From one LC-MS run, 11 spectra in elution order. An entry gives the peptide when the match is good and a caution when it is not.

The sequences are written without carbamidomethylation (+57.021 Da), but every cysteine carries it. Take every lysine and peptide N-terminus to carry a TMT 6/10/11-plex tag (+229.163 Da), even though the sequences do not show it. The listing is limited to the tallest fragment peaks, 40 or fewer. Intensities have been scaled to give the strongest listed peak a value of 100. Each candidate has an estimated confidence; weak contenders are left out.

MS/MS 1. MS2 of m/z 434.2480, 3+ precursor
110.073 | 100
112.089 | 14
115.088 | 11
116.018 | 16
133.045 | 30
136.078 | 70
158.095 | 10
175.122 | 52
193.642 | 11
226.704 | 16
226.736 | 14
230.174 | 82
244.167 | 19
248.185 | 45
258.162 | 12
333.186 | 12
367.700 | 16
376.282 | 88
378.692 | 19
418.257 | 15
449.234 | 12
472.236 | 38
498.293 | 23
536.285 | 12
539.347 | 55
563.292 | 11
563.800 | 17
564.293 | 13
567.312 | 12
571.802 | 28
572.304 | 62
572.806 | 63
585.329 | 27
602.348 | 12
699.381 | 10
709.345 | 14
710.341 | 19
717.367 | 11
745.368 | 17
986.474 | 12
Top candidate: DLGSPQWLR [0.75]
Fragment ions: 230.174 tag ion, 175.122 y1, 585.329 y4-NH3, 112.089 R-NH3 immonium, 602.348 b4, 158.095 y1-NH3, 699.381 b5

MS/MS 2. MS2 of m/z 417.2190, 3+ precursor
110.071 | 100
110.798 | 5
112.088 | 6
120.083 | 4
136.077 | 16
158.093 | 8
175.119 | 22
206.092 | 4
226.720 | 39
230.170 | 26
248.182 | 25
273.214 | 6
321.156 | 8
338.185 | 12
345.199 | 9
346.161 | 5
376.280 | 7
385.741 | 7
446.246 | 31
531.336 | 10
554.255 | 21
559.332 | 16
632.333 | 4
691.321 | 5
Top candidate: DTLHSEYR [0.90]
Modifications: only the fixed ones
Chemical formula: C51[13C]4H85N14[15N]O18
Share of listed intensity explained: 74%
Fragment ions: 110.071 H immonium, 446.246 b2, 230.170 tag ion, 175.119 y1, 554.255 y4, 136.077 Y immonium, 559.332 b3, 338.185 y2, 531.336 a3, 345.199 b1, 321.156 y2-NH3, 158.093 y1-NH3, 112.088 R-NH3 immonium, 691.321 y5, 346.161 y5 2+

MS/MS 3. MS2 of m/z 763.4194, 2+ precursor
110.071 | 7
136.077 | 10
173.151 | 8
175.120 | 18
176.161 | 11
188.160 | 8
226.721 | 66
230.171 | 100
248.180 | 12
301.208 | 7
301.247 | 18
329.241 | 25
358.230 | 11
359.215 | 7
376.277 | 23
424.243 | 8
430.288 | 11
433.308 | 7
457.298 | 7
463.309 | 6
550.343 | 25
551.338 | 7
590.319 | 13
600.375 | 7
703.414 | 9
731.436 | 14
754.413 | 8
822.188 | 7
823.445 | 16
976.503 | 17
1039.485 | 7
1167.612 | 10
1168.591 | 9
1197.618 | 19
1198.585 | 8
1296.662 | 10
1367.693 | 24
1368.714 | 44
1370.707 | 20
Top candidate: VTCISADSSK [0.90]
Modifications: only the fixed ones
Chemical formula: C58[13C]8H114N14[15N]2O22S
Share of listed intensity explained: 46%
Fragment ions: 230.171 tag ion, 329.241 b1, 550.343 y3, 376.277 y1, 1197.618 y9, 301.247 a1, 976.503 b7, 823.445 y6, 590.319 b3, 430.288 b2, 703.414 b4, 754.413 precursor-H2O 2+, 551.338 y3 isotope, 463.309 y2

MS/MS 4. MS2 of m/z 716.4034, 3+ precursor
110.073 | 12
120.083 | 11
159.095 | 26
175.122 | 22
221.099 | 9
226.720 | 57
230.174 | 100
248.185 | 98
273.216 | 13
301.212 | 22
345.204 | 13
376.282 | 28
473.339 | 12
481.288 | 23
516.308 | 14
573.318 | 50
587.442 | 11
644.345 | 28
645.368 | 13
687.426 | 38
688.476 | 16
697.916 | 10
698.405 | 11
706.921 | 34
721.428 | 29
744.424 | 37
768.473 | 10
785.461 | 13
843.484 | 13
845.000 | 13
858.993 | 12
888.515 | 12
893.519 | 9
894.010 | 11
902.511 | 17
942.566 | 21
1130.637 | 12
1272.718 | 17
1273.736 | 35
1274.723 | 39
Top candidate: no reliable match

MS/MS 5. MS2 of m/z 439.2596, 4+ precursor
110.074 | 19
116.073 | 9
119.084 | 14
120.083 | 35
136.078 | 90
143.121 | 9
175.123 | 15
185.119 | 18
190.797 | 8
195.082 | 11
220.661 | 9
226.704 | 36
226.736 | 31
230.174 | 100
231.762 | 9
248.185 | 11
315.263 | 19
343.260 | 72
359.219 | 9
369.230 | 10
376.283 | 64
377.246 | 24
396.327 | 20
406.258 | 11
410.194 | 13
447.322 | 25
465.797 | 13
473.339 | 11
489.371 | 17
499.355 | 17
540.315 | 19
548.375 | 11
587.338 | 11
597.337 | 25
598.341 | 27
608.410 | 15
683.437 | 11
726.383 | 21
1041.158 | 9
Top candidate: no reliable match

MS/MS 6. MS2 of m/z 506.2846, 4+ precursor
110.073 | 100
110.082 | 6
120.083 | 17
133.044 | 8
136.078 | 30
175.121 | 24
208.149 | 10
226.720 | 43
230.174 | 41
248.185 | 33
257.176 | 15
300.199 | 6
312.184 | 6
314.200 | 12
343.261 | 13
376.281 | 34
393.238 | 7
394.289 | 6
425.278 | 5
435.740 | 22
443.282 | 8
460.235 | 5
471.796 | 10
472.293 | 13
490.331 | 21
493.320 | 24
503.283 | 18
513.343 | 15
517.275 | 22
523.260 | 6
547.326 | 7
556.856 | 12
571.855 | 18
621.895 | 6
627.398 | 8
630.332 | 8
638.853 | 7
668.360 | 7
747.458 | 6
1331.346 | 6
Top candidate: LFHENYIEYAHK [0.95]
Modifications: only the fixed ones
Chemical formula: C90[13C]8H142N20[15N]2O24
Share of listed intensity explained: 54%
Fragment ions: 110.073 H immonium, 230.174 tag ion, 376.281 y1, 136.078 Y immonium, 435.740 b5 2+, 517.275 b6 2+, 490.331 b2, 120.083 F immonium, 513.343 y2, 257.176 y2 2+, 343.261 b1, 314.200 b3 2+, 627.398 b3, 747.458 y4

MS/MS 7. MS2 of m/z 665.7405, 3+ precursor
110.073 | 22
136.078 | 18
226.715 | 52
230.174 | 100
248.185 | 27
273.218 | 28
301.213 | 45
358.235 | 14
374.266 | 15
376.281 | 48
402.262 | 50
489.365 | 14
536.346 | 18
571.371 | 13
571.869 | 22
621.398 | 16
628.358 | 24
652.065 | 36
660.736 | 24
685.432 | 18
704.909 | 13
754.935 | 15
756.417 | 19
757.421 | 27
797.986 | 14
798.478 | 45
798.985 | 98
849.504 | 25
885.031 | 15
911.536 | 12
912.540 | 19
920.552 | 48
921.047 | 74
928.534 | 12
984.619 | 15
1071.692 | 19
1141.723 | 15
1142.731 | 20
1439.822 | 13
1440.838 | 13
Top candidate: unassigned

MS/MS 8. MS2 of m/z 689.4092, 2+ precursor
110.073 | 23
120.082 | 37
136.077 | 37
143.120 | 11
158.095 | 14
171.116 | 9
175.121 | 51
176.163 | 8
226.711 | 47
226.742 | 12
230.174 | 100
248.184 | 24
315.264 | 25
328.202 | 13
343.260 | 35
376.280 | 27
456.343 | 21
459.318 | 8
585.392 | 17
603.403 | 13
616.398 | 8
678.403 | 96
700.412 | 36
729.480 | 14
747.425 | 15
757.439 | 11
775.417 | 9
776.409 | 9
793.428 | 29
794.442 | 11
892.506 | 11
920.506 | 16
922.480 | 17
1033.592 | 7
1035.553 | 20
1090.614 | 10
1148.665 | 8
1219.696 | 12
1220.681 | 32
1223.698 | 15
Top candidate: IIEDSTNK [0.85]
Modifications: only the fixed ones
Chemical formula: C54[13C]8H106N12[15N]2O20
Share of listed intensity explained: 49%
Fragment ions: 230.174 tag ion, 678.403 y4, 700.412 b4, 343.260 b1, 793.428 y5, 376.280 y1, 315.264 a1, 456.343 b2, 1035.553 y7, 922.480 y6, 585.392 b3, 794.442 y5 isotope, 776.409 y5-NH3, 775.417 y5-H2O

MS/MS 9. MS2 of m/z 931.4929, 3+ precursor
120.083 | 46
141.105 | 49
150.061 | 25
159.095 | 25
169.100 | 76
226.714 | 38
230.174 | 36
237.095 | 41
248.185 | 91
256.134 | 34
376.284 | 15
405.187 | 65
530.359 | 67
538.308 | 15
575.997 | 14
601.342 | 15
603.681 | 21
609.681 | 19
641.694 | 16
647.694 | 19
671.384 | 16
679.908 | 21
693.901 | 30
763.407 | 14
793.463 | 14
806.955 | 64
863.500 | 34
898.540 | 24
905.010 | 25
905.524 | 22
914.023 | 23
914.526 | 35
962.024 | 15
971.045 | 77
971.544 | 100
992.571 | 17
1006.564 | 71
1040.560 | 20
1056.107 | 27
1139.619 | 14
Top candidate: WEAFSSNGVTSAWQNPAAEPGK [0.60]
Fragment ions: 530.359 y3, 120.083 F immonium, 230.174 tag ion, 898.540 y7, 376.284 y1, 763.407 b4

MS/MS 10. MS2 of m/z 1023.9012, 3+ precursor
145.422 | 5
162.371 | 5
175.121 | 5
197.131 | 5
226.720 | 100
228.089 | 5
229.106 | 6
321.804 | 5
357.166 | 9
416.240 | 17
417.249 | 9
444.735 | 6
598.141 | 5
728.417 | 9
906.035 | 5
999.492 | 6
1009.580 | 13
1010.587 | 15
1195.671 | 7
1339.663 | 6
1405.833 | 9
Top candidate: ADPPM[+15.9949]NQPVIPMQPISVPAIPVDELR [0.85]
Modifications: oxidation on M5
Chemical formula: C134[13C]4H226N33[15N]O40S2
Share of listed intensity explained: 39%
Fragment ions: 416.240 b2, 1010.587 y9 isotope, 1009.580 y9, 357.166 int PMQ, 1405.833 y13, 417.249 y3, 728.417 y6, 1195.671 y11, 999.492 b7, 175.121 y1

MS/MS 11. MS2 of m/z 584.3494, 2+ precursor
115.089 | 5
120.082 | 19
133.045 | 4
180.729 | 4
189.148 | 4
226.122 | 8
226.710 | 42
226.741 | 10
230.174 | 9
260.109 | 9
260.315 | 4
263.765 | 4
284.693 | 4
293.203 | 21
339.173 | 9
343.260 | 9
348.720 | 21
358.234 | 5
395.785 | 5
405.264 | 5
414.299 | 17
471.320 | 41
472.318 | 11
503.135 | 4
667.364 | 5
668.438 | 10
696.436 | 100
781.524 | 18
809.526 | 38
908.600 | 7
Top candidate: unassigned

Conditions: organism=Arabidopsis thaliana. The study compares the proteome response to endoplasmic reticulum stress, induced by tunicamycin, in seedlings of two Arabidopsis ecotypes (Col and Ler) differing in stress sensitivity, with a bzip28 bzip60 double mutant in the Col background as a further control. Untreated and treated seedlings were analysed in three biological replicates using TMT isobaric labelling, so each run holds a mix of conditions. The sample: material: whole seedlings. Peptides were produced with trypsin as the protease. Mass spectrometer: Q Exactive. Fragmentation method: HCD.